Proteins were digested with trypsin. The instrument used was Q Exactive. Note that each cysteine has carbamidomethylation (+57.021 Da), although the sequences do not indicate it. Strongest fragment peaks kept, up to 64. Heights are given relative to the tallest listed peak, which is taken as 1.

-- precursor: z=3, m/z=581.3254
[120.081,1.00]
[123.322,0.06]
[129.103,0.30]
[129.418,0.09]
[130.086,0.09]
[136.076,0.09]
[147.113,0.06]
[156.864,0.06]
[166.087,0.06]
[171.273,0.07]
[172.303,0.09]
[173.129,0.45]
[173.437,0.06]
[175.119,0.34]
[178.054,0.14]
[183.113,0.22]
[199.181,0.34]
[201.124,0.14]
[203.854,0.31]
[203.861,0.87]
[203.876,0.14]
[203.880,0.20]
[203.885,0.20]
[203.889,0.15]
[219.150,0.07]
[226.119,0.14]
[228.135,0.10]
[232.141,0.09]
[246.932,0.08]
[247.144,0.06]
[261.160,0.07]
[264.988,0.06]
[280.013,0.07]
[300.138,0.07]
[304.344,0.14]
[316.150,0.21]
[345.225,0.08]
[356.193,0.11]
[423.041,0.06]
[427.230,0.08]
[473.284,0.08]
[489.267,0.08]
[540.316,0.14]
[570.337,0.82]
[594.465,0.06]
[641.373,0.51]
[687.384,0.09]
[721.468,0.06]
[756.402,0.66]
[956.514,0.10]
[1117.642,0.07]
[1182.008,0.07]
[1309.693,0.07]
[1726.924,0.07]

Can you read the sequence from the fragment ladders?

The neutral mass is 1740.954 Da for the 3+ precursor at m/z 581.3254.

y fragments, read from the C-terminus, starting with one water and one proton (19.018):
y1 175.119: +156.101 = R
y2 232.141: +57.022 = G
y3 345.225: +113.084 = L/I
y4 473.284: +128.059 = Q
y5 570.337: +97.053 = P
y6 641.373: +71.036 = A
y7 756.402: +115.029 = D
y9 956.514: +200.112 = possibly L/I + S, or T + V (order not shown)
Interval from the last y ion to the full peptide (MH+): 785.45 = an open gap

b ladder from the N-terminus, baseline proton = 1.007:
b? 228.135: +227.128 = possibly A + R, or L/I + N, or Q + V (order not shown)
b? 356.193: +128.058 = Q
b? 427.230: +71.037 = A
b? 540.316: +113.086 = L/I
b? 687.384: +147.068 = F

The complement of y 956.514 lies 99.07 from b 687.384: V

Combined: (227.128 Da)QALFV(200.112 Da)DAPQLGR. These steps give only the mass of each gap. L stands for leucine or isoleucine, which have the same mass.

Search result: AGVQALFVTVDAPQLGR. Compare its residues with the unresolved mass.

Gap 227.128 -> AGV (227.127)
Gap 200.112 -> TV (200.116)
The whole peptide comes to 1740.952 Da, against 1740.954 measured.

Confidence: 99%
Matched peaks: 175.119 -> y1 +R, 232.141 -> y2 +G, 345.225 -> y3 +L, 473.284 -> y4 +Q, 570.337 -> y5 +P, 641.373 -> y6 +A, 756.402 -> y7 +D, 956.514 -> y9 +TV, 228.135 -> b3 +AGV, 356.193 -> b4 +Q, 427.230 -> b5 +A, 540.316 -> b6 +L, 687.384 -> b7 +F, 173.129 -> int(VT-CO), 183.113 -> int(VT-H2O), 201.124 -> int(VT), 219.150 -> int(FV-CO), 226.119 -> int(PQ), 247.144 -> int(FV), 261.160 -> int(LF), 316.150 -> int(TVD), 120.081 -> imm. F